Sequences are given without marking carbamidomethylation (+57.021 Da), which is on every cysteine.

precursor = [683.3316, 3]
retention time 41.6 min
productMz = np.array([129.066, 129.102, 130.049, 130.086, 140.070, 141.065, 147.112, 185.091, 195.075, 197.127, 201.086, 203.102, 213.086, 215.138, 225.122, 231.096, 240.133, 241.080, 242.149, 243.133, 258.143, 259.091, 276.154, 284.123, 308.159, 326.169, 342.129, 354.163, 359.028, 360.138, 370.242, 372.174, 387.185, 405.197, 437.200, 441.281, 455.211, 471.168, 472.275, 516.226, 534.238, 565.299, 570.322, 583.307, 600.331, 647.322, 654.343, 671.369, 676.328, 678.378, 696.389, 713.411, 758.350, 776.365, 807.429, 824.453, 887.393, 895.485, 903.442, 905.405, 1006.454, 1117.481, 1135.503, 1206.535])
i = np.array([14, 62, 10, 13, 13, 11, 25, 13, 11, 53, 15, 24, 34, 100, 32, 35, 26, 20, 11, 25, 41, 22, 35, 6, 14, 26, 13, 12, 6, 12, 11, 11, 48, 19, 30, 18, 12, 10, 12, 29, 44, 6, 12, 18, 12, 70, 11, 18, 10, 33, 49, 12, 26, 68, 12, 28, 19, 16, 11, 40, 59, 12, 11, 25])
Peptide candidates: {"ELTEKLQAETEELEEEK": "high"}
Molecular formula: C86H142N20O37 | Mass error: -5.6 ppm | Intensity explained: 78% | Bond coverage: 11 of 16 | Protein: Fos-related antigen 2 (FOSL2, P15408) | Location: 147-163 | Organism: Homo sapiens | Neutral mass: 2046.973 Da
Explained peaks: y1-H2O at 129.10; y1-NH3 at 130.09; y1 at 147.11; AE internal at 201.09; y3 2+ at 203.10; TE-H2O internal at 213.09; a2 at 215.14; b2-H2O at 225.12; TE internal at 231.10; EE-H2O internal at 241.08; LQ internal at 242.15; b2 at 243.13; y2-H2O at 258.14; EE internal at 259.09; y2 at 276.15; b3-H2O at 326.17; ETE-H2O internal at 342.13; EEL-H2O internal at 354.16; ETE internal at 360.14; KLQ internal at 370.24; EEL internal at 372.17; y3-H2O at 387.19; y3 at 405.20; KLQA internal at 441.28; b4-H2O at 455.21; LTEK internal at 472.28; y4-H2O at 516.23; y4 at 534.24; b5-H2O at 583.31; y5 at 647.32; b6-H2O at 696.39; y6-H2O at 758.35; y6 at 776.37; b7-H2O at 824.45; y7-H2O at 887.39; b8-H2O at 895.49; y15 2+ at 903.44; y7 at 905.41; y8 at 1006.45; y9-H2O at 1117.48; y9 at 1135.50; y10 at 1206.54

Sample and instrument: Sample source (organism): Homo sapiens. Proteolysis: trypsin. Fragmentation = HCD.